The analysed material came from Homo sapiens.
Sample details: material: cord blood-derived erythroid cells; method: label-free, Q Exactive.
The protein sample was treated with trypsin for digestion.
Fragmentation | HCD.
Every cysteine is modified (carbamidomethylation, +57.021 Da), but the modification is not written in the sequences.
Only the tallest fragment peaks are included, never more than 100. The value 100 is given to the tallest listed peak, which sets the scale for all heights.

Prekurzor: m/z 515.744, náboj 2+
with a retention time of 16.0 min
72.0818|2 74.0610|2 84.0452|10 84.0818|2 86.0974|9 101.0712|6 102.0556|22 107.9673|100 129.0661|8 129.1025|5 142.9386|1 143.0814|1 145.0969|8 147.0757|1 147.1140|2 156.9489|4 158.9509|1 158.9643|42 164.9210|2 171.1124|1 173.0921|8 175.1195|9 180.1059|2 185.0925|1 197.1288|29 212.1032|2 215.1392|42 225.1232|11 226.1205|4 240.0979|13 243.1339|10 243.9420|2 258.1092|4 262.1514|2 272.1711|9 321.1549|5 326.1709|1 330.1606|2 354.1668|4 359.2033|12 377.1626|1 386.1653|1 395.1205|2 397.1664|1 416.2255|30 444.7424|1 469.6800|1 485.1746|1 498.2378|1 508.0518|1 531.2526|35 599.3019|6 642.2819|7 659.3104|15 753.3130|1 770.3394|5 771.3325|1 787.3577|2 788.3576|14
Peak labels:
175.1195,y1
262.1514,y2
359.2033,y3
416.2255,y4
531.2526,y5
659.3104,y6
330.1606,y6^2+
788.3576,y7
243.1339,b2
642.2819,y6-NH3
321.1549,y6-H2O^2+
770.3394,y7-H2O
771.3325,y7-NH3
386.1653,y7-NH3^2+
225.1232,b2-H2O
354.1668,b3-H2O
102.0556,a1
215.1392,a2
185.0925,int PS
240.0979,int EQ-H2O
258.1092,int EQ
84.0452,E-H2O immonium
86.0974,L/I immonium
101.0712,Q immonium
Rank 1: EIEQN(+0.98)GPSR
Est. probability: 99%
Mods: deamidation on N5
Molecular formula: C41H67N13O18
Theoretical neutral mass: 1029.4727 Da
Intensity explained: 51%
Protein: Transmembrane and coiled-coil domains protein 2 (TMCC2, O75069)
Species: Homo sapiens
Neutral mass: 1029.473 Da
Order not shown by the fragments: E1-I2